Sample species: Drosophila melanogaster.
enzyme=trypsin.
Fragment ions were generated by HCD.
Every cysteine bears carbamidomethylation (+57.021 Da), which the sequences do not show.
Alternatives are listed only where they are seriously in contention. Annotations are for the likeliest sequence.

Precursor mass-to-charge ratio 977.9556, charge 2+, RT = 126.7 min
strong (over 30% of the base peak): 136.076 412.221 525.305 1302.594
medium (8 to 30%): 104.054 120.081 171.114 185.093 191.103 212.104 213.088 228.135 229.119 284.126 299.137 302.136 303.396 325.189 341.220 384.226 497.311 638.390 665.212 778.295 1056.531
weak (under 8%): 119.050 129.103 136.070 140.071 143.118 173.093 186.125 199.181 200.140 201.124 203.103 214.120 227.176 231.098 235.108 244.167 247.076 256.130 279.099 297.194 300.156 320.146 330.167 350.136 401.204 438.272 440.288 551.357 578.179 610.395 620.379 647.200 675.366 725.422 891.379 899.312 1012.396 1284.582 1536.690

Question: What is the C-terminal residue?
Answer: Alanine [A].

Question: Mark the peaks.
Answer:
| m/z | ion |
|---|---|
| 191.103 | y2+ |
| 320.146 | y3+ |
| 185.093 | b2+ |
| 299.137 | b3+ |
| 412.221 | b4+ |
| 525.305 | b5+ |
| 638.390 | b6+ |
| 725.422 | b7+ |
| 1056.531 | b10+ |
| 1302.594 | b12+ |
| 1536.690 | b14+ |
| 173.093 | y2-H2O+ |
| 302.136 | y3-H2O+ |
| 401.204 | y4-H2O+ |
| 620.379 | b6-H2O+ |
| 1284.582 | b12-H2O+ |
| 384.226 | a4+ |
| 497.311 | a5+ |
| 610.395 | a6+ |
| 143.118 | int(AV-CO) |
| 171.114 | int(AV) |
| 199.181 | int(II-CO) |
| 200.140 | int(NI-CO) |
| 201.124 | int(LS) |
| 203.103 | int(ET-CO) |
| 212.104 | int(PN) |
| 213.088 | int(ET-H2O) |
| 227.176 | int(II) |
| 228.135 | int(NI) |
| 229.119 | int(VE) |
| 231.098 | int(ET) |
| 235.108 | int(YA) |
| 247.076 | int(DM) |
| 279.099 | int(DY) |
| 300.156 | int(AVE) |
| 325.189 | int(PNI) |
| 330.167 | int(VET) |
| 341.220 | int(NII) |
| 350.136 | int(DYA) |
| 438.272 | int(PNII) |
| 551.357 | int(PNIIL) |
| 104.054 | imm. M |
| 136.076 | imm. Y |

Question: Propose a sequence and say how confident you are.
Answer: SPNIILSDTDMDYAVETA
Certainty: near certain, 99%